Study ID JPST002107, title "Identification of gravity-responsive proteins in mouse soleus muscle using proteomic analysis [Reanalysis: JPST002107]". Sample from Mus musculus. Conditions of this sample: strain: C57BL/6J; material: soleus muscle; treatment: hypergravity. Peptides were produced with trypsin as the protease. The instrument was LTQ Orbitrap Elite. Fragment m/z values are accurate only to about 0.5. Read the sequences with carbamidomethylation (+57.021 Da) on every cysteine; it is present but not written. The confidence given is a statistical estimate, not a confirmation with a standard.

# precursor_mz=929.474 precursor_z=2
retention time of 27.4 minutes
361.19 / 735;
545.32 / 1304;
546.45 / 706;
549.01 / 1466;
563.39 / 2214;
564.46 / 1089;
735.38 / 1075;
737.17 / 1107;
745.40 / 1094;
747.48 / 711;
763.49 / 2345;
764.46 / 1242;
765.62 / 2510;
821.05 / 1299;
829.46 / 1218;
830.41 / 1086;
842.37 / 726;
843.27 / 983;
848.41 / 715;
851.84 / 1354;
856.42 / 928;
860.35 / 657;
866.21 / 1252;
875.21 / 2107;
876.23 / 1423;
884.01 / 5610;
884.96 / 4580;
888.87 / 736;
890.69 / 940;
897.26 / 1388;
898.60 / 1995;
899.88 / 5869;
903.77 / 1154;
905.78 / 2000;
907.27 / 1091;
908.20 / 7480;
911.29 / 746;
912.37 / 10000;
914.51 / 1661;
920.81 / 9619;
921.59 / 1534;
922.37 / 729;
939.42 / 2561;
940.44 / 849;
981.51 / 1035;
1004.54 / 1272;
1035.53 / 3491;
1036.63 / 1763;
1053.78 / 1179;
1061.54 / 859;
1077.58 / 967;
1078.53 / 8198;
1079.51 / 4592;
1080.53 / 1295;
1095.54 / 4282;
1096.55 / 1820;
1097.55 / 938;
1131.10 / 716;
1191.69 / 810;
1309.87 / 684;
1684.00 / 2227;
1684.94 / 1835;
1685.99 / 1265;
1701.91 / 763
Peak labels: 361.19 y3 | 1095.54 y9 | 1309.87 y11 | 737.17 y12++ | 765.62 y13++ | 829.46 y14++ | 763.49 b7 | 860.35 b8 | 1684.00 b15 | 747.48 y6-NH3 | 981.51 y8-NH3 | 1078.53 y9-NH3 | 1191.69 y10-NH3 | 745.40 b7-H2O | 939.42 b9-H2O | 735.38 a7 | 1077.58 b10-NH3 or y9-H2O | 920.81 parent-H2O++ | 940.44 b9-H2O M+1 | 1079.51 y9-NH3 M+1 | 1096.55 y9 M+1 | 1684.94 b15 M+1
Suggested sequence: SIKGYTLPPHCSRGER [near certain, 99%]
Modifications: only the fixed ones
Bond coverage: 8 of 15
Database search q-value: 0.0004
Species: Mus musculus
Residues the ladder does not order: S1-I2, T6-L7, P9-R13, G14-E15